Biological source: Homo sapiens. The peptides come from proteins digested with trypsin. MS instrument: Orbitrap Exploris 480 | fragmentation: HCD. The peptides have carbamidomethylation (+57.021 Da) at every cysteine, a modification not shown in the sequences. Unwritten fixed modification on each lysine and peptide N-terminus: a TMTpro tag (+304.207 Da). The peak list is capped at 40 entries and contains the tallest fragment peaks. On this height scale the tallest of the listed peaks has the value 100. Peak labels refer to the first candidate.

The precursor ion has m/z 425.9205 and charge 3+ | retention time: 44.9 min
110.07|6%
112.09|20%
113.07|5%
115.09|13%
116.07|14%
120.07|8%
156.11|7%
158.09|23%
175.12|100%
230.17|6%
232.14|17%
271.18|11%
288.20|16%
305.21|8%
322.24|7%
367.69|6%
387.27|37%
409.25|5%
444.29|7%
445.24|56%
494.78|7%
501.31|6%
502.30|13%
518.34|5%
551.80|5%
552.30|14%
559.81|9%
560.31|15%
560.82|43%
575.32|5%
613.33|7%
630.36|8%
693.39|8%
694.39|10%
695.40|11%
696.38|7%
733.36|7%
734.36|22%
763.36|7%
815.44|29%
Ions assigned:
175.12	y1
445.24	b5++
387.27	y3
815.44	y7
158.09	y1-NH3
112.09	Imm-R-NH3
288.20	y2
502.30	y4
271.18	y2-NH3
630.36	y5
305.21	tag ion
494.78	b6++
613.33	y5-NH3
501.31	b2-NH3
518.34	b2
Sequences that fit: {"RGQQDVLR": 0.99}
PTMs: only the fixed ones | Monoisotopic mass: 1274.7380 Da | Share of listed intensity explained: 57% | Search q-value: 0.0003 | From protein: Fibrillin-2 (FBN2, P35556) | Species: Homo sapiens